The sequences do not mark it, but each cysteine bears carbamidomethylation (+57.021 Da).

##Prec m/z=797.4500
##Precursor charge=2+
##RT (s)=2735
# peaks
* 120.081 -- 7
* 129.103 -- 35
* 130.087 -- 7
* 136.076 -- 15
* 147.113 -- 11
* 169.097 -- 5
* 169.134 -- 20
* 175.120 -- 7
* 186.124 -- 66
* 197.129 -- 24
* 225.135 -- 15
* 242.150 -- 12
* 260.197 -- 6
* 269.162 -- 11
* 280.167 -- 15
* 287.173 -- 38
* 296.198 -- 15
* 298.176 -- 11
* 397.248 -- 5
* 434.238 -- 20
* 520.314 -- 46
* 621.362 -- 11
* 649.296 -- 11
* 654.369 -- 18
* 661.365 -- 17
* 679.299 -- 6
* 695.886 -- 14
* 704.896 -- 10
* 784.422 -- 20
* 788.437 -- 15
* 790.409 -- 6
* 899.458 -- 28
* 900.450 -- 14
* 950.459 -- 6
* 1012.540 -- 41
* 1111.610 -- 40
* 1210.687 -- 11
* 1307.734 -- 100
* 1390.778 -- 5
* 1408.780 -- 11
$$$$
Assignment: GKTPVVIDYTPYLK 99%
Mods: none
Precursor mass error: +2.5 ppm
Matched intensity: 84%
Cleavages seen: 11 of 13
Protein's organism: Homo sapiens
Stretches of unproven order: G1-K2, P11-Y12
Fragment matches: {"y1-H2O": 129.103, "y1-NH3": 130.087, "imm(Y)": 136.076, "y1": 147.113, "b2-NH3": 169.097, "internal PV-CO": 169.134, "b2": 186.124, "internal PV": 197.129, "y2": 260.197, "b3-H2O": 269.162, "internal TPV-H2O": 280.167, "b3": 287.173, "internal PVV": 296.198, "internal TPV": 298.176, "internal TPVV": 397.248, "y4": 520.314, "y5": 621.362, "y11^2": 654.369, "y12-H2O^2": 695.886, "y12^2": 704.896, "y6": 784.422, "parent-H2O^2": 788.437, "y7": 899.458, "y8": 1012.540, "y9": 1111.610, "y10": 1210.687, "y11": 1307.734, "y12-H2O": 1390.778, "y12": 1408.780}

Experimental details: Material from Homo sapiens was analysed. Fragmentation was done with HCD.